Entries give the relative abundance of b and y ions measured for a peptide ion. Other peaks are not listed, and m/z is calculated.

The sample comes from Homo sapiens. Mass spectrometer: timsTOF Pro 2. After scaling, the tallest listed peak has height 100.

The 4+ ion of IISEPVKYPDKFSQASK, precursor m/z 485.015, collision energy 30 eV
305.182	65	y3
433.241	67	y4
504.261	100	y9^2
520.273	83	y5
649.841	43	y11^2
667.341	66	y6
699.375	62	y12^2
747.901	73	y13^2
795.436	27	y7
855.938	85	y15^2
910.463	47	y8
1007.516	82	y9
1397.742	42	y12

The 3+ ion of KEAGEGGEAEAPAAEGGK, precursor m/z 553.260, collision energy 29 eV
315.166	76	y7^2
329.182	55	b3
350.685	68	y8^2
386.203	55	b4
390.198	22	y4
415.188	69	b9^2
461.235	19	y5
479.709	47	b10^2
532.273	48	y6
563.754	48	b12^2
629.289	100	b7
629.325	82	y7
700.362	46	y8
758.332	33	b8
829.369	52	b9
829.405	33	y9
900.442	52	y10
958.411	46	b10
1029.448	49	b11
1029.485	24	y11

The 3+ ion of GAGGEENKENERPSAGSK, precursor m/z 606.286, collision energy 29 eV
473.241	74	y9^2
723.353	62	y13^2
787.874	57	y14^2
792.356	62	b16^2
835.872	56	b17^2
844.895	100	y16^2
945.475	41	y9
1074.517	73	y10

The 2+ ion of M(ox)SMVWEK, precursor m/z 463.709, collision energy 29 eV
462.235	95	y3
561.303	93	y4
692.344	100	y5
779.376	45	y6
780.305	36	b6

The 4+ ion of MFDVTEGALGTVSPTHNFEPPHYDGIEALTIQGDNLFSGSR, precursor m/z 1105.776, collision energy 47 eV
394.143	78	b3
406.204	86	y4
540.757	89	y10^2
553.273	84	y5
597.299	77	y11^2
666.357	51	y6
780.400	47	y7
851.360	56	b8
895.427	59	y8
952.448	78	y9
964.444	37	b9
1017.467	49	b19^2
1080.507	100	y10
1193.591	40	y11
1194.085	57	y22^2
1407.147	31	b26^2
1407.723	26	y13
1507.187	75	b28^2
1556.742	61	y28^2
1563.729	93	b29^2
1600.258	83	y29^2
1614.253	92	b30^2

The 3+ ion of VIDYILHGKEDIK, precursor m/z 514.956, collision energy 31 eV
260.197	53	y2
375.224	43	y3
413.725	49	y7^2
456.253	43	b8^2
470.267	21	y8^2
491.250	41	b4
526.809	59	y9^2
608.340	55	y10^2
642.335	19	b11^2
665.854	44	y11^2
689.383	100	y6
722.396	71	y12^2
826.442	59	y7
939.526	5	y8
1052.610	23	y9
1330.700	26	y11

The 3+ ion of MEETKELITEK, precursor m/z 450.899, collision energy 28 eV
481.282	77	y8^2
490.287	69	y4
603.371	56	y5
610.324	100	y10^2
732.414	54	y6

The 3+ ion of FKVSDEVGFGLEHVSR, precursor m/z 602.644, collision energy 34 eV
262.151	65	y2
314.164	73	y5^2
375.239	69	b3
498.278	46	y4
501.262	77	y9^2
627.321	67	y5
672.831	90	y12^2
706.341	100	b6
716.347	67	y13^2
740.405	59	y6
797.426	61	y7
805.409	73	b7
862.430	47	b8
944.495	19	y8
1001.516	53	y9
1066.520	26	b10
1100.585	60	y10
1344.654	59	y12

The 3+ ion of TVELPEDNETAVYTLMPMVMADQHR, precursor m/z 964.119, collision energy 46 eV
330.166	50	b3
440.236	50	y3
608.275	100	y10^2
626.300	26	y5
669.345	33	b6
757.341	73	y6
846.407	72	y14^2
856.409	36	y7
987.450	33	y8
1027.458	20	b9
1053.992	32	y18^2
1084.503	78	y9
1215.543	47	y10
1224.553	38	y21^2
1281.095	51	y22^2
1298.611	39	b12
1328.627	26	y11
1345.617	59	y23^2
1429.675	59	y12
1691.807	8	y14

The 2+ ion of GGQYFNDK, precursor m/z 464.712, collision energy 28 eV
262.140	42	y2
376.183	43	y3
523.251	100	y4
667.283	40	b6
686.314	79	y5
814.373	28	y6
871.394	70	y7

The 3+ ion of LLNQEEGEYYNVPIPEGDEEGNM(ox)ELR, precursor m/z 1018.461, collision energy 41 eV
564.281	20	y4
598.320	18	b5
678.324	24	y5
696.291	100	y12^2
727.362	17	b6
735.345	26	y6
801.359	55	y14^2
850.893	47	y15^2
864.388	33	y7
907.915	54	y16^2
913.426	28	b8
989.447	35	y17^2
993.431	11	y8
1076.490	43	b9
1108.458	30	y9
1165.479	49	y10
1239.553	14	b10
1294.522	13	y11
1353.596	31	b11
1391.574	24	y12
1452.664	44	b12
1504.658	30	y13
1601.711	15	y14
1662.801	27	b14

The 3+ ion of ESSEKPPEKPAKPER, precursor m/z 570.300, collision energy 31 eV
329.656	9	b6^2
401.214	75	y3
433.157	89	b4
574.825	78	y10^2
600.346	91	y5
697.399	67	y6
746.910	100	y13^2
767.891	9	b14^2
1148.642	51	y10

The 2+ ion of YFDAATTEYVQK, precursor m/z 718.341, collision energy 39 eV
275.171	100	y2
311.139	53	b2
374.240	43	y3
426.166	28	b3
537.303	26	y4
666.346	59	y5
767.393	41	y6
868.441	55	y7
939.478	80	y8
1010.515	46	y9
1125.542	20	y10
1272.611	36	y11

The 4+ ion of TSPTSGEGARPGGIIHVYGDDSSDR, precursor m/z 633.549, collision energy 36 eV
464.210	56	y4
549.762	61	b12^2
694.264	100	y6
751.285	62	y7
914.349	30	y8
1013.417	55	y9